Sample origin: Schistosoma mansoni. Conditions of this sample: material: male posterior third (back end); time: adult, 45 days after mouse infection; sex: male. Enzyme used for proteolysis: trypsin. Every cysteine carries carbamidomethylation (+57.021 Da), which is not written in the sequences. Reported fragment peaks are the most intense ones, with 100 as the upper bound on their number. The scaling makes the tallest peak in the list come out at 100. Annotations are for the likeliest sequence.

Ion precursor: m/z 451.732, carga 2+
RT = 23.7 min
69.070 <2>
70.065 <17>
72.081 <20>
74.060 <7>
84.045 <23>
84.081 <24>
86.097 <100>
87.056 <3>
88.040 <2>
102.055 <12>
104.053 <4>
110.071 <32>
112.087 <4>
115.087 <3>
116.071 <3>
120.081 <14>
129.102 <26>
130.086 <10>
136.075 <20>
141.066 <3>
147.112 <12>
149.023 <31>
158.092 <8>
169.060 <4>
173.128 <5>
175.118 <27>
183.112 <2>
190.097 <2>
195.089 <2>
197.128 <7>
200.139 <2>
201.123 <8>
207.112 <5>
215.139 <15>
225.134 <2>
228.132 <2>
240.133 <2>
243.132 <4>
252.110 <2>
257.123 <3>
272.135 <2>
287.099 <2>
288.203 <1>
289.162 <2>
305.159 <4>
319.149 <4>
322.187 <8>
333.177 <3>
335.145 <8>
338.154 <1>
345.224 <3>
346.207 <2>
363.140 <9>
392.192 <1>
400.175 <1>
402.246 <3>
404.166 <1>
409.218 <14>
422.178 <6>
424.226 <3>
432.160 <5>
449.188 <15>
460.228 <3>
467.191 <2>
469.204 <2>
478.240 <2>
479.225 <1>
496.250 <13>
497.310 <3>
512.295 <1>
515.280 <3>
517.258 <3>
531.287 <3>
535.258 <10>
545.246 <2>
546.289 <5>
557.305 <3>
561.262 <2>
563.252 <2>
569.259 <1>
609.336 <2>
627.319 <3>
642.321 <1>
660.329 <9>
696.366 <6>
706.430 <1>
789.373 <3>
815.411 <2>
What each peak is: y1 at 175.118, y2 at 289.162, y3 at 402.246, y4 at 531.287, y5 at 660.329, y6 at 789.373, b2 at 243.132, y1-NH3 at 158.092, y2-NH3 at 272.135, y5-H2O at 642.321, a2 at 215.139, immonium E-H2O at 84.045, immonium L/I at 86.097, immonium N at 87.056, immonium E at 102.055, immonium R-NH3 at 112.087
Sequences that fit:
1. LEEELNR (very strong, 99%)
Modifications: none | Chemical formula: C37H63N11O15 | Calculated mass: 901.4505 Da | Bond coverage: 6 of 6 | Source protein: Putative alpha-actinin (G4VBW4) | Position in protein: 673-679 | Taxon: Schistosoma mansoni | Measured neutral mass: 901.449 Da